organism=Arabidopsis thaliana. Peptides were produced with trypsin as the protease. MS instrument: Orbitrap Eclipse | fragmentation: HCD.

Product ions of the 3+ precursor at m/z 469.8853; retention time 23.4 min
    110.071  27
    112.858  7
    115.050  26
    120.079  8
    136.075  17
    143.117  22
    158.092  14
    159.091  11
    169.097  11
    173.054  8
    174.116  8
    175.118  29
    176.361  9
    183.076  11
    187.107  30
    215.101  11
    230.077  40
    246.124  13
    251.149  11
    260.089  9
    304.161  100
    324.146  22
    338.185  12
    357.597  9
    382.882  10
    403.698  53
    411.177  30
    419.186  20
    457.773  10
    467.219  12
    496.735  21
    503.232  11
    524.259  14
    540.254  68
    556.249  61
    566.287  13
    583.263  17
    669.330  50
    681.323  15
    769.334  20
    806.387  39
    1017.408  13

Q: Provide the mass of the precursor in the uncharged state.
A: It comes to 1406.634 Da, via (m/z − 1.00728) × 3.

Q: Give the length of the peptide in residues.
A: 12 residues in total.

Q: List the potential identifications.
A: GGDVSWHIHDER, probability 99%

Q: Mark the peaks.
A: 175.12 = y(1), 304.16 = y(2), 419.19 = y(3), 556.25 = y(4), 669.33 = y(5), 806.39 = y(6), 403.70 = y(6)²⁺, 496.74 = y(7)²⁺, 540.25 = y(8)²⁺, 115.05 = b(2), 230.08 = b(3), 158.09 = y(1)-NH3, 169.10 = internal VS-H2O, 173.05 = internal GD, 187.11 = internal VS, 215.10 = internal DV, 251.15 = internal HI, 324.15 = internal WH, 411.18 = internal SWH, 503.23 = internal HIHD, 524.26 = internal SWHI, 110.07 = Imm-H, 159.09 = Imm-W

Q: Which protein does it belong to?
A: Aminomethyltransferase, mitochondrial (GDCST, O65396), residues 170 to 181; number of other genes with the same peptide: 1.

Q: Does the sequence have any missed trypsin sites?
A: None were missed.